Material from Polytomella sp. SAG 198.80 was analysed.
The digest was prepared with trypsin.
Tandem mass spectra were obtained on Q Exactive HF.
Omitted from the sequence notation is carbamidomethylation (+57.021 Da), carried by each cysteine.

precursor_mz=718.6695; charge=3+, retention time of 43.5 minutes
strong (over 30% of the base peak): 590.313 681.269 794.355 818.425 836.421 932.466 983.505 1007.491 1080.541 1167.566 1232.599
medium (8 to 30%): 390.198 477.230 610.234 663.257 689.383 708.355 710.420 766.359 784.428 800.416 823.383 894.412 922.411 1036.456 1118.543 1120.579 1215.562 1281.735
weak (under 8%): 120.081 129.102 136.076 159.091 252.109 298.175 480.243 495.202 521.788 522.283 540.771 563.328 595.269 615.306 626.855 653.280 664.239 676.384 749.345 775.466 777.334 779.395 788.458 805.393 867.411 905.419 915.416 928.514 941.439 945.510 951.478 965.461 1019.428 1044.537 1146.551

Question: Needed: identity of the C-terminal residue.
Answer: The residue is lysine (K).

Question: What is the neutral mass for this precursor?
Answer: Applying (m/z − 1.00728) × 3 yields 2152.987 Da.

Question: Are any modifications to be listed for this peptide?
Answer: Nope.

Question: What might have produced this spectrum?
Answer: NHGWDAIQNWNEVLSGGEK
Conf.: confident

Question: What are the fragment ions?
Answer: b6+ = 681.269 | y9+ = 932.466 | b7+ = 794.355 | y6+ = 590.313 | y8+ = 818.425 | y11+ = 1232.599 | y7+ = 689.383 | y10+ = 1118.543 | y5+ = 477.230 | b9+ = 1036.456 | b8+ = 922.411 | y11-NH3+ = 1215.562 | y8-H2O+ = 800.416 | b6-H2O+ = 663.257 | b5+ = 610.234 | y4+ = 390.198 | a7+ = 766.359 | b9-NH3+ = 1019.428 | imm. W = 159.091 | b7-NH3+ = 777.334 | b2+ = 252.109 | a6+ = 653.280 | b6-NH3+ = 664.239 | b4+ = 495.202 | y1-H2O+ = 129.102

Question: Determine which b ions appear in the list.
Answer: b2, b4, b5, b6, b7, b8 and b9.

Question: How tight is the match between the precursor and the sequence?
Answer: Calc. m/z 718.6715, error -2.8 ppm.